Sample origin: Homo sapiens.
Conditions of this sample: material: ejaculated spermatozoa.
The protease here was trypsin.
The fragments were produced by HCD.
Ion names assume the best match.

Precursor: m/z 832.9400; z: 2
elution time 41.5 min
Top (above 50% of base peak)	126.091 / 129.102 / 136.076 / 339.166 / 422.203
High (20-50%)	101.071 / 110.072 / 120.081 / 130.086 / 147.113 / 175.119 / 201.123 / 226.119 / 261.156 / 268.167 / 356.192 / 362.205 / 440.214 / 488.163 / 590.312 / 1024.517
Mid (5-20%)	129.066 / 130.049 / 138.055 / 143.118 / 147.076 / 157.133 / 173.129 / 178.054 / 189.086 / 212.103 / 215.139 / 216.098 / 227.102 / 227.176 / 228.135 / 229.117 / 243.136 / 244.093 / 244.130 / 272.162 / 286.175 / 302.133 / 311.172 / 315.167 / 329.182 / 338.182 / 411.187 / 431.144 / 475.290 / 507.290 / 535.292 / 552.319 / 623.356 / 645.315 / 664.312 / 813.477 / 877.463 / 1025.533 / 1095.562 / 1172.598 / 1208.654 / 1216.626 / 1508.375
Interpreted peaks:
- Q immonium, 101.07
- F immonium, 120.08
- y1-H2O, 129.10
- y1-NH3, 130.09
- y1, 147.11
- y2-NH3, 244.13
- y2, 261.16
- int. TLA-H2O, 268.17
- int. TLA, 286.18
- int. SVD, 302.13
- int. LTN-H2O, 311.17
- int. LTN, 329.18
- b3-H2O, 338.18
- b3-NH3, 339.17
- b3, 356.19
- y3, 362.21
- b4-NH3, 440.21
- y4, 475.29
- b5-H2O, 552.32
- y5, 590.31
- b6-H2O, 623.36
- y8, 877.46
- y9, 1024.52
- y10, 1095.56
- b11-H2O, 1172.60
- y11, 1208.65
Proposed sequence: (ac)-QGKTLAFTSVDLTNK 90%
Mods: acetylation on the N-terminus; Bond coverage: 10 of 14; Neutral mass: 1663.865 Da